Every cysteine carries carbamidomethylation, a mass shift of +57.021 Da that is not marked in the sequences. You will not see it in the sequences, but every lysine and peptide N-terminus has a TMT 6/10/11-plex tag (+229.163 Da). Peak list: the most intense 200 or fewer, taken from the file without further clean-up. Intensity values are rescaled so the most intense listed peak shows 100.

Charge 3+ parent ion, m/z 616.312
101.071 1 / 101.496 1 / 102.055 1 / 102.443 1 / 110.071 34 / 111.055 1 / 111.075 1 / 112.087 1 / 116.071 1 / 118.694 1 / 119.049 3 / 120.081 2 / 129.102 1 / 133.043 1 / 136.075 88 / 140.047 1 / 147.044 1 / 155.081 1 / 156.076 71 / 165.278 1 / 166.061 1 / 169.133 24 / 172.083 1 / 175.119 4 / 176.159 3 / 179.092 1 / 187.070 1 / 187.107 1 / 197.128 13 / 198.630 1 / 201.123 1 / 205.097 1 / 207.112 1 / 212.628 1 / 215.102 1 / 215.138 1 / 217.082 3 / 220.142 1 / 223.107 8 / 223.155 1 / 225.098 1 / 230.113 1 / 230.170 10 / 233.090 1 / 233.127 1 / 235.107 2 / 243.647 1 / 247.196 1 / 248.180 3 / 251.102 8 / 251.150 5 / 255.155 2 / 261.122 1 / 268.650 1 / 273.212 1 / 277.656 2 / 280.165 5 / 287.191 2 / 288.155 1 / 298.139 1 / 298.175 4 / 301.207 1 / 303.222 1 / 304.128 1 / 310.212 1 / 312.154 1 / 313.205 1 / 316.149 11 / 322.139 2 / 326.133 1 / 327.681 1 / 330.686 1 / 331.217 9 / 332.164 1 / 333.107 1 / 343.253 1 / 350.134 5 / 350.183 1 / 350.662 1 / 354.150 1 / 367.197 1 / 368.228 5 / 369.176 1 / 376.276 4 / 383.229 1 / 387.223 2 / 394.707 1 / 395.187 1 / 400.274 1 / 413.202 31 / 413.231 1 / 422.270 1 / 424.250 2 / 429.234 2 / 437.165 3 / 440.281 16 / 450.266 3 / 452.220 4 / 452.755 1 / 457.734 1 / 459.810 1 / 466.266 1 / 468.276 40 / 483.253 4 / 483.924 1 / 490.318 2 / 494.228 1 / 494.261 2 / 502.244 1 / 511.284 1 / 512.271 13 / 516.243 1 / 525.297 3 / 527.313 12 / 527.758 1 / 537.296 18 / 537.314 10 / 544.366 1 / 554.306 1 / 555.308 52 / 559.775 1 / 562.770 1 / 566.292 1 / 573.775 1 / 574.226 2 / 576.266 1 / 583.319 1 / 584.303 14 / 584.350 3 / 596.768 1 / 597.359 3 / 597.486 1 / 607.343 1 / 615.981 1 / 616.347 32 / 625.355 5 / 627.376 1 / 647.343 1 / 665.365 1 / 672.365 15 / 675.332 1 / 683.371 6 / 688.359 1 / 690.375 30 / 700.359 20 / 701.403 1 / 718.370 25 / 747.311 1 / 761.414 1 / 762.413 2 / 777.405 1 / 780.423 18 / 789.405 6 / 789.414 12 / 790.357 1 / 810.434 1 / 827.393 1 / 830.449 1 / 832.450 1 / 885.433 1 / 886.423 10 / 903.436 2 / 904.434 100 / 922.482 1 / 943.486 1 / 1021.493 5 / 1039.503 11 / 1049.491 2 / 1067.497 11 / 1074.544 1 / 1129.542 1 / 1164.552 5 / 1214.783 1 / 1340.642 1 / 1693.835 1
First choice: THSYADYPVTDVLH, 0.99
Formula: C81[13C]4H124N19[15N]O26
Calculated monoisotopic mass: 1845.9100 Da
From protein: U5 small nuclear ribonucleoprotein 200 kDa helicase (NEMVEDRAFT_v1g158557, A7RH22)
Peptide ends: one end was not made by the enzyme
Order taken from the database: V12-L13
Assignments:
Imm-H 110.071
Imm-H isotope 111.075
Imm-Y 136.075
y(1) 156.076
int. PV-CO 169.133
int. AD 187.070
int. DV-CO 187.107
int. PV 197.128
int. VT 201.123
int. YA-CO 207.112
int. DV 215.102
int. TD 217.082
int. SY-CO 223.107
int. HS 225.098
cleaved tag 230.170
int. SY-H2O 233.090
y(4)-H2O++ 233.127
int. YA 235.107
int. SY 251.102
y(2)-H2O 251.150
int. YP 261.122
int. PVT-H2O 280.165
int. VTD-H2O 298.139
int. PVT 298.175
a(1) 303.222
int. SYA-H2O 304.128
int. VTD 316.149
int. SYA 322.139
b(1) 331.217
int. YAD 350.134
y(3) 368.228
int. PVTD 413.202
int. TDVL 429.234
int. SYAD 437.165
a(2) 440.281
b(2)-H2O 450.266
b(2) 468.276
y(4) 483.253
int. PVTDV 512.271
a(3) 527.313
b(3)-H2O 537.296
b(3) 555.308
y(5)-H2O 566.292
b(8)-H2O++ 573.775
y(5) 584.303
int. PVTDVL 625.355
y(6)-H2O 665.365
y(6) 683.371
a(4) 690.375
b(4)-H2O 700.359
b(4) 718.370
a(5) 761.414
y(7)-H2O 762.413
y(7) 780.423
b(5) 789.405
b(6)-H2O 886.423
b(6) 904.434
y(8) 943.486
a(7) 1039.503
b(7)-H2O 1049.491
b(7) 1067.497
y(10) 1129.542
b(8) 1164.552

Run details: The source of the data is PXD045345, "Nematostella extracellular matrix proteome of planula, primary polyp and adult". The sample was sourced from Nematostella vectensis. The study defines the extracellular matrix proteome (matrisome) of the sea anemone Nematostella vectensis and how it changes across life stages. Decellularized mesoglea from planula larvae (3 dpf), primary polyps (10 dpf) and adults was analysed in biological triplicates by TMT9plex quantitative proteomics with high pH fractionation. Sample conditions: material: decellularized mesoglea (extracellular matrix). Digestion: trypsin. The mass spectrometer used for acquisition was Q Exactive.